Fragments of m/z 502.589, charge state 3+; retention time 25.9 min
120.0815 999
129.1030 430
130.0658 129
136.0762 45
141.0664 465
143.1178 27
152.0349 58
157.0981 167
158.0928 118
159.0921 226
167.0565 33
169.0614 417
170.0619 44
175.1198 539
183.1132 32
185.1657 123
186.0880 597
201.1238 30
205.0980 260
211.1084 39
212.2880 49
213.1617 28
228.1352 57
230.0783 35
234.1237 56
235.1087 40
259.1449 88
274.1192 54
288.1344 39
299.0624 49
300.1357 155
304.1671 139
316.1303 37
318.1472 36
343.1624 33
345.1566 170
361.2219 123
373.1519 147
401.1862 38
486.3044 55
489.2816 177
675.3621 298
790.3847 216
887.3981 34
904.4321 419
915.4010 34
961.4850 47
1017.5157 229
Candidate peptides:
* ANFGVLNDWQK(cm)R, favoured, 75%
* something unlisted, outside chance, 25%
Peak assignments: y1 175.12 | y2 361.22 | y3 489.28 | y4 675.36 | y5 790.38 | y6 904.43 | y7 1017.52 | b2 186.09 | y6-NH3 887.40 | b2-NH3 169.06 | b3-NH3 316.13 | b4-NH3 373.15 | a2 158.09 | internal-GV-CO 129.10 | internal-GV 157.10 | internal-VL-CO 185.17 | internal-FG 205.10 | internal-VL 213.16 | internal-LN 228.14 | internal-ND 230.08 | internal-FGV 304.17 | internal-LND 343.16 | Imm-F 120.08 | Imm-W 159.09

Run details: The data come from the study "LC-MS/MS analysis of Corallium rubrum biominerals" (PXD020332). organism=Corallium rubrum. Experimental condition: material: sclerites; extract: insoluble organic matrix (acetic acid insoluble); setting: aquarium-cultured colonies, 18 °C seawater. Digested with trypsin. Instrument of acquisition: Q Exactive HF.